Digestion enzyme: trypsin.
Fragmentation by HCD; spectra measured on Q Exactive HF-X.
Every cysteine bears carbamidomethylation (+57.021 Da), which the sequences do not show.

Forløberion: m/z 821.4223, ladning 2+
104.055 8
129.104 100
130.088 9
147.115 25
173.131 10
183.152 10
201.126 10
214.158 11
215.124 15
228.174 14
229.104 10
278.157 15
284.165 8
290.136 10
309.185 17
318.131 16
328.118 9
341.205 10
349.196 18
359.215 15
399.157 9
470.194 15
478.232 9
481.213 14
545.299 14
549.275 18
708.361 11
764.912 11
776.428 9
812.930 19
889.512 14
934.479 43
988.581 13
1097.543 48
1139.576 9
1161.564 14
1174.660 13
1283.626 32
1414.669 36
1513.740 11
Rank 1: KVMWYGSQIAEAMK - very high, 99%
Mods: none
Monoisotopic mass: 1640.8055 Da
Precursor mass error: +15.0 ppm
Matched intensity: 65%
Cleavages seen: 9 of 13
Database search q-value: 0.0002
Protein match: Glutathione reductase (gorA, A0AAW9JQB9)
Species: Carnobacterium maltaromaticum
Precursor neutral mass: 1640.830 Da
Order taken from the database: G6-I9, A10-E11
Peaks accounted for: 104.06 is M immonium, 129.10 is y(1)-H2O, 130.09 is y(1)-NH3, 147.12 is y(1), 228.17 is b(2), 278.16 is y(2), 290.14 is int. MW-CO, 318.13 is int. MW, 341.21 is b(3)-H2O, 349.20 is y(3), 359.22 is b(3), 545.30 is b(4), 549.28 is y(5), 708.36 is b(5), 934.48 is y(9), 1097.54 is y(10), 1283.63 is y(11), 1414.67 is y(12), 1513.74 is y(13)